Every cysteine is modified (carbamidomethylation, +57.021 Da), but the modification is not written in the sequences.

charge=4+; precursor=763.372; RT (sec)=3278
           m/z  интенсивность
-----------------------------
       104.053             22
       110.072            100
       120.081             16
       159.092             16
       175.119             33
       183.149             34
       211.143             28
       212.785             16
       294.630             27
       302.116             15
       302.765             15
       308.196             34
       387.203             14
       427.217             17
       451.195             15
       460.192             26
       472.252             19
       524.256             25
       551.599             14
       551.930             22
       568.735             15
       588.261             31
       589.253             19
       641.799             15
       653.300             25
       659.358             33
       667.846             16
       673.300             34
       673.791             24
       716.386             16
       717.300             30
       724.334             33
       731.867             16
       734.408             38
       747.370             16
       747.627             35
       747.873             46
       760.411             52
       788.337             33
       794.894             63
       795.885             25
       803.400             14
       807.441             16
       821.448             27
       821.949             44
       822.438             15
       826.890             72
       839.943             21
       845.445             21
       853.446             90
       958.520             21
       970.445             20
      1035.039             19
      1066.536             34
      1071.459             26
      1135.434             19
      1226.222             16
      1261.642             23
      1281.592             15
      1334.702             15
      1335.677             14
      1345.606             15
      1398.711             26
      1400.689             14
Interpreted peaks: 175.119: y1+ +R, 451.195: y3+ +M(+15.99)E, 588.261: y4+ +H, 294.630: y4++, 717.300: y5+ +E, 788.337: y6+ +A, 460.192: y7++ +M, 1135.434: y9+ +TD, 1345.606: y11+ +PI, 673.300: y11++, 826.890: y14++ +PPI, 551.599: y14+++, 659.358: b5+, 760.411: b6+ +T, 1261.642: b11+, 1398.711: b12+ +H, 853.446: b15++ +PPI, 958.520: b17++ +PI, 1066.536: b19++ +TD, 524.256: y4-CH4SO+, 653.300: y5-CH4SO+, 724.334: y6-CH4SO+, 1071.459: y9-CH4SO+, 1281.592: y11-CH4SO+, 794.894: y14-CH4SO++, 1334.702: b12-CH4SO+, 747.370: precursor-CH4SO++++, 183.149: int. PI-CO, 211.143: int. PI, 302.116: int. PGM(+15.99), 308.196: int. PPI, 427.217: int. PITD, 104.053: M immonium, 110.072: H immonium, 120.081: F immonium, 551.930: y14+++ M+1, 747.627: precursor-CH4SO++++ M+1, 747.873: precursor-CH4SO++++ M+2
Assignment: RINFQTPGM(+15.99)LSHPPIPITDMAEHM(+15.99)ER, 90%
Chemical formula: C131H208N38O40S3; Monoisotopic mass: 3049.4572 Da; Intensity explained: 71%; Bonds covered: 12 of 25; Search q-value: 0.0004; Observed mass: 3049.459 Da; Residues the ladder does not order: R1-Q5, P7-S11, P13-I15, P16-I17, T18-D19, M24-E25

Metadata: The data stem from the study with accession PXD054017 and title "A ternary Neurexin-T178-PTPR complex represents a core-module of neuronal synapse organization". The study covers Mus musculus and Rattus norvegicus. Brain or neuron membrane fractions solubilized in CL-91, affinity-purified, run briefly on SDS-PAGE, lanes cut in two sections, in-gel trypsin digest; nanoLC C18, acetic acid/acetonitrile gradient, Orbitrap Elite (CID top10) or Q Exactive HF-X (HCD top25), positive mode. The digest was prepared with trypsin.